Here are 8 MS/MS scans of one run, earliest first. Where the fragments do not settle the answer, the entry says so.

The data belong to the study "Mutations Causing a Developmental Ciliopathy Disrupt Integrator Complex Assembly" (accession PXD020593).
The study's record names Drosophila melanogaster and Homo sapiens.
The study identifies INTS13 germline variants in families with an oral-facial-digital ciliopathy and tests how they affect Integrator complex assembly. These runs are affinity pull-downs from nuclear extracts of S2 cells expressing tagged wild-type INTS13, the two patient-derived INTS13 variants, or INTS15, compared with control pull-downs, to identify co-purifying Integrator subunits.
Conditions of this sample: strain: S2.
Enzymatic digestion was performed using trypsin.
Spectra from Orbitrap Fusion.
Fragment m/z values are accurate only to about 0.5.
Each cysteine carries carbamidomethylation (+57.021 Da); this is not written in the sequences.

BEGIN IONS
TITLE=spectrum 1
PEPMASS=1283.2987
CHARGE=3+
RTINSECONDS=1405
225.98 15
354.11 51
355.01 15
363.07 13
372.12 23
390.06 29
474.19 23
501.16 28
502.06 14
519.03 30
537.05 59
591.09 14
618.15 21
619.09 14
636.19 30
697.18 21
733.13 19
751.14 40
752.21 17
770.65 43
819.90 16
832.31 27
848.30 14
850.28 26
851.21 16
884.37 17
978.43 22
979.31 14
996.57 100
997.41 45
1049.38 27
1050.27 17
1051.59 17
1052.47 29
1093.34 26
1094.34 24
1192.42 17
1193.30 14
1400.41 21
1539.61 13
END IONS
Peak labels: 372.12 b5-H2O, 390.06 b5, 519.03 b6-H2O or y9++, 537.05 b6, 618.15 b7-H2O, 636.19 b7, 733.13 b8-H2O, 751.14 b8, 752.21 b8 isotope, 819.90 y15++, 832.31 b9-H2O, 848.30 y7, 850.28 b9, 851.21 b9 isotope, 884.37 y16++, 978.43 b10, 979.31 b10 isotope, 996.57 y18++, 1049.38 b11, 1050.27 b11 isotope, 1051.59 y19-H2O++, 1093.34 y10, 1192.42 y11, 1193.30 y11 isotope, 1400.41 y25++, 1539.61 y14
Candidate: SGSSAFVDVQAPTPQQQQPQQVPHLVGSTQMQQGTR (90%)
Calculated mass: 3846.8707 Da | Matched intensity: 66% | Residues whose order the peaks leave open: S1-A5, P12-Q18, P19-Q20, P23-L25, G27-T29, Q30-R36

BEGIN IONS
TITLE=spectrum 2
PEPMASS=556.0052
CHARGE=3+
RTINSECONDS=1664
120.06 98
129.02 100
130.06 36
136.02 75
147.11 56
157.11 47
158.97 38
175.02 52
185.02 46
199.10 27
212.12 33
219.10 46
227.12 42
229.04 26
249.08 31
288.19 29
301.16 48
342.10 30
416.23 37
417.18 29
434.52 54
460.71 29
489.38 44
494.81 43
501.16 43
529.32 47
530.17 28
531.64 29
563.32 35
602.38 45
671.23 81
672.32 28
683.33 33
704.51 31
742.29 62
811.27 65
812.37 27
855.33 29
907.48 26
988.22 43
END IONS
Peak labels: 157.11 b3++, 175.02 y1, 288.19 y2, 342.10 b7++, 501.16 y4, 563.32 y11++, 671.23 y6, 672.32 y6 isotope, 683.33 b7, 742.29 y7, 811.27 b8, 812.37 b8 isotope, 855.33 y8
Candidate: KALLDAAQIAGLNVLR (99%)
Calculated mass: 1664.9937 Da | Matched intensity: 32% | Taxon: Drosophila melanogaster | Residues whose order the peaks leave open: K1-L3, L4-D5, G11-L12, N13-V14

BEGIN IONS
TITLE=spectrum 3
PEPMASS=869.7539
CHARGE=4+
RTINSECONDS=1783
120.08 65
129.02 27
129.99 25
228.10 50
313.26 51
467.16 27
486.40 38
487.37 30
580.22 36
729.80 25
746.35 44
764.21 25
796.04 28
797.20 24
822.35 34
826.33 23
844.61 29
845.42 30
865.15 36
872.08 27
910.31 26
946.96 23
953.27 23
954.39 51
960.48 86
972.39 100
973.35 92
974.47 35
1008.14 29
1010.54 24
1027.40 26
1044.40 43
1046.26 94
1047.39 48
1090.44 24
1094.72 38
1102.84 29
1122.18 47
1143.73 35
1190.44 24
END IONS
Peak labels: 120.08 immonium F, 129.02 y1-H2O, 228.10 b3, 729.80 b23+++, 865.15 parent-H2O++++, 872.08 y17++, 960.48 y28+++, 972.39 y9, 1044.40 b22++, 1046.26 y31+++, 1102.84 y33+++, 1143.73 b24++, 1190.44 y11
Candidate: IGGIGTVPVGRVETGVLKPGTVVVFAPANITTEVK (90%)
Calculated mass: 3474.9814 Da | Matched intensity: 41% | Taxon: Drosophila melanogaster | Residues whose order the peaks leave open: I1-G2, G5-V7, P8-K18, P19-V22, F25-A26, P27-K35

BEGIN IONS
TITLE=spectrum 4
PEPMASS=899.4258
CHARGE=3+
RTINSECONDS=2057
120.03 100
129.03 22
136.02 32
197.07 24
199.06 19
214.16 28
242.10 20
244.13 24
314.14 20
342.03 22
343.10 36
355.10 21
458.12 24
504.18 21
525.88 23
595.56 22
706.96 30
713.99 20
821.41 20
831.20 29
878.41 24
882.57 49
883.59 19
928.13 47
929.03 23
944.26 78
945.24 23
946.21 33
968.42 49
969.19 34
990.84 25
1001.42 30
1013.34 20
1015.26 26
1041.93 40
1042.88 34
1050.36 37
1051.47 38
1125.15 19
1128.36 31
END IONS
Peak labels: 120.03 immonium F, 129.03 y1-H2O, 136.02 immonium Y, 214.16 a2, 242.10 b2, 355.10 b3, 944.26 y7, 945.24 y7 isotope, 1015.26 y8
Candidate: QLIADNEFVLVEFYAPWCGHCK (60%)

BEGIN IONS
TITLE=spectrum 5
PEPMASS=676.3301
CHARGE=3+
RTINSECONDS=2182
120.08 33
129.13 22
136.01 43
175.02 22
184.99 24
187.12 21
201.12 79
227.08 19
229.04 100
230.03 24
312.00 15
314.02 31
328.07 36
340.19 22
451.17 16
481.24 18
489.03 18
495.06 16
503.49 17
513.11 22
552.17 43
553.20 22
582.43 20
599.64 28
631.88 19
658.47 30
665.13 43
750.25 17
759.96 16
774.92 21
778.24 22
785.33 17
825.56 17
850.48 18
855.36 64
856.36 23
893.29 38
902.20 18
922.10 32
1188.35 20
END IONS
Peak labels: 120.08 immonium F, 136.01 immonium Y, 175.02 y1, 201.12 a2, 229.04 b2, 328.07 b3, 451.17 y3, 513.11 y8++, 552.17 y4, 665.13 y5, 778.24 y6, 850.48 y14++, 893.29 y7
Candidate: DLVPESQAYMDLLTFER (99%)
Calculated mass: 2025.9717 Da | Matched intensity: 46% | Taxon: Drosophila melanogaster | Residues whose order the peaks leave open: D1-L2, P4-Y9, F15-E16

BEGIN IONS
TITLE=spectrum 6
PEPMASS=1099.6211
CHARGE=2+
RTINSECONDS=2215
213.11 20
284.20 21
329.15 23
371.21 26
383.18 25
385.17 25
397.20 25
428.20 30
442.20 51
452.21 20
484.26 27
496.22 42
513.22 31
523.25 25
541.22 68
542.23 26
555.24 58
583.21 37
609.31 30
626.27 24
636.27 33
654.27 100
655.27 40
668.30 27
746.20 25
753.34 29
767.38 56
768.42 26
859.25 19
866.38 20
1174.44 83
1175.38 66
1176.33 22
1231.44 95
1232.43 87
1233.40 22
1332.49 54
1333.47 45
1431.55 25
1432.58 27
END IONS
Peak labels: 213.11 b2, 284.20 b3, 371.21 b4, 385.17 y3, 428.20 b5, 513.22 a6, 523.25 b6-H2O, 541.22 b6, 542.23 b6 isotope, 626.27 a7, 636.27 b7-H2O, 654.27 b7, 655.27 b7 isotope, 746.20 y6, 767.38 b8, 768.42 b8 isotope, 859.25 y7, 866.38 b9, 1174.44 y10, 1175.38 y10 isotope, 1231.44 y11, 1232.43 y11 isotope, 1332.49 y12, 1333.47 y12 isotope, 1431.55 y13, 1432.58 y13 isotope
Candidate: VLASGLLLVTGPFALNSCPLR (99%)
Calculated mass: 2197.2293 Da | Matched intensity: 71% | Taxon: Drosophila melanogaster | Residues whose order the peaks leave open: V1-L2, P12-A14, N16-C18, P19-R21

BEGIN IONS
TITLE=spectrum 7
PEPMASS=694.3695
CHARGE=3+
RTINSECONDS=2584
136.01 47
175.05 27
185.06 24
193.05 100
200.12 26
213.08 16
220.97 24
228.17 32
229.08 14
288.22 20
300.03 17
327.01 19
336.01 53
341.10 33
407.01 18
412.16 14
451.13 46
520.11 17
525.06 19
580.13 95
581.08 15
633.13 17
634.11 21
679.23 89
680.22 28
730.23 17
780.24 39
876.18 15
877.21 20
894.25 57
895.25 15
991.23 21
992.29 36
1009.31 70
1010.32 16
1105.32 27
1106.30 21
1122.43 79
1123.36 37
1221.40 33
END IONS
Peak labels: 136.01 immonium Y, 175.05 y1, 193.05 a2, 220.97 b2, 288.22 y2, 336.01 b3, 407.01 b4, 451.13 y3, 520.11 b5, 580.13 y4, 581.08 y4 isotope, 633.13 b6, 679.23 y5, 680.22 y5 isotope, 730.23 b7-NH3, 780.24 y6, 877.21 y7-NH3, 894.25 y7, 895.25 y7 isotope, 992.29 y8-NH3, 1009.31 y8, 1010.32 y8 isotope, 1122.43 y9, 1123.36 y9 isotope, 1221.40 y10
Candidate: GYDALLNLVLDNTVEYLR (99%)
Calculated mass: 2080.0841 Da | Matched intensity: 76% | Residues whose order the peaks leave open: G1-Y2, N7-L8

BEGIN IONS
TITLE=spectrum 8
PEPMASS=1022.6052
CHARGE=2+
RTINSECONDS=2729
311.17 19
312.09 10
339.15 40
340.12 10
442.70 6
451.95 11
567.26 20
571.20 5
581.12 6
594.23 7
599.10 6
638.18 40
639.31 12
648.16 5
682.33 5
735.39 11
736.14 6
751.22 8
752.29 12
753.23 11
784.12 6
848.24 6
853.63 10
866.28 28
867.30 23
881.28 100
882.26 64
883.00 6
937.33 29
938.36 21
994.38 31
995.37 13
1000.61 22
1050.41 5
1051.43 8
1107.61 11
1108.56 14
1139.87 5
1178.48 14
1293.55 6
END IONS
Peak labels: 848.24 b7-H2O, 866.28 b7, 881.28 b15++, 937.33 b8, 938.36 b8 isotope, 994.38 y8, 995.37 y8 isotope, 1050.41 b9, 1107.61 y9, 1178.48 y10
Candidate: LRLLLQEALWPEGKLHK (50%)